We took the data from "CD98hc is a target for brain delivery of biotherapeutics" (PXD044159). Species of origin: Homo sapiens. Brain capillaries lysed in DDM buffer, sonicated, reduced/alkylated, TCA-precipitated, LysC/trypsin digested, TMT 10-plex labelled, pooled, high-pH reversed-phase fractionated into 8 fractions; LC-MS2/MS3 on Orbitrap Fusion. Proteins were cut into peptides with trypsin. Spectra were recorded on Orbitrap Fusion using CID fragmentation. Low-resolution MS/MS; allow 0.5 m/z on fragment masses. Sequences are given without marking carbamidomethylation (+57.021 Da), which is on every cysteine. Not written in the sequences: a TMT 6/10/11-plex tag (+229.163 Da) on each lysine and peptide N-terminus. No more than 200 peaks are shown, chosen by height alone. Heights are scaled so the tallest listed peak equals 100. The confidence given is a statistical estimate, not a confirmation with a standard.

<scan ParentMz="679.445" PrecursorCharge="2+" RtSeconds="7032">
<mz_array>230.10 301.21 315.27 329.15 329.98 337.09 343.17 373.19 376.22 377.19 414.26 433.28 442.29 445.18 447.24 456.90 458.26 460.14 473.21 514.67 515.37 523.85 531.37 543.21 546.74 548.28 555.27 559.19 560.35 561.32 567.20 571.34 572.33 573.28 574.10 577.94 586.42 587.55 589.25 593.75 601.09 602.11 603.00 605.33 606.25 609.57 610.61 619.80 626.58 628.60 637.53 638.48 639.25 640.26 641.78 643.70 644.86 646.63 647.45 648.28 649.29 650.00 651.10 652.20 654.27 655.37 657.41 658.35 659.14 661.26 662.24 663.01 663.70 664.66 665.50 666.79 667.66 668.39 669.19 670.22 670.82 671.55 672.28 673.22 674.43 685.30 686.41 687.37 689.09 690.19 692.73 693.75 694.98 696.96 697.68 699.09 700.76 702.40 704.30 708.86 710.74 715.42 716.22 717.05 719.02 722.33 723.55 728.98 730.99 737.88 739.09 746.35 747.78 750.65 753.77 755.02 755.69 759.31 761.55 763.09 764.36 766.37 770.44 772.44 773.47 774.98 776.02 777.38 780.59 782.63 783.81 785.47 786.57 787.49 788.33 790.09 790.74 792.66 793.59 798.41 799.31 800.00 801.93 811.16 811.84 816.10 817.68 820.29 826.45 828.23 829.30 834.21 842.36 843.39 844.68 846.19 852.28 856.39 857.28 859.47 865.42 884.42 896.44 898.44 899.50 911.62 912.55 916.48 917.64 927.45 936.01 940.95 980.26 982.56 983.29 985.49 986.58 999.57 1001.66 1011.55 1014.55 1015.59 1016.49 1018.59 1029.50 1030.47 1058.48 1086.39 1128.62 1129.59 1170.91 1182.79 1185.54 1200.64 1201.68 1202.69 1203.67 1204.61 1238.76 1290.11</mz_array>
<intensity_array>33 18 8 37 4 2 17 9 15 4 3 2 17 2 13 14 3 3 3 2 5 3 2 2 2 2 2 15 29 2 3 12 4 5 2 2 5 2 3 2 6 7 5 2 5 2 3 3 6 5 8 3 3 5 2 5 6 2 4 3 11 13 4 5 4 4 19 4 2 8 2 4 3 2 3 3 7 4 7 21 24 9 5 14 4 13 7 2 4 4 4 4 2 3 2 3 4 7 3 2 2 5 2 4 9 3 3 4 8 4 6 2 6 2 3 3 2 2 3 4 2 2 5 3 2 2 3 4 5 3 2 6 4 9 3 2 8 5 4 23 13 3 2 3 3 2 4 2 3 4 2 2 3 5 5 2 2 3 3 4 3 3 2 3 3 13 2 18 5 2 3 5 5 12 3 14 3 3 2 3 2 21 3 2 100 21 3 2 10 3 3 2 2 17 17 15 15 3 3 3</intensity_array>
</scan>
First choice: LVENILAK [secure, 99%]
Modifications: only the fixed ones
Formula: C57[13C]8H114N12[15N]2O16
Theoretical neutral mass: 1356.8746 Da
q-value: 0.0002
Protein match: Phosphatidylinositol 3,4,5-trisphosphate-dependent Rac exchanger 1 protein (PREX1, Q8TCU6)
Location: 617-624
Species: Homo sapiens
Observed mass: 1356.875 Da
Order taken from the database: none
Fragment matches:
a1 315.27
b1 343.17
y1 376.22
y1 13C 377.19
a2 414.26
b2 442.29
y2 447.24
y3 560.35
y3 13C 561.32
b3 571.34
b3 13C 572.33
prec-H2O^2 670.22
b4 685.30
b4 13C 686.41
y5 787.49
y5 13C 788.33
b5 798.41
b5 13C 799.31
b6 911.62
b6 13C 912.55
y6 916.48
y6 13C 917.64
b7 982.56
y7 1015.59
y7 13C 1016.49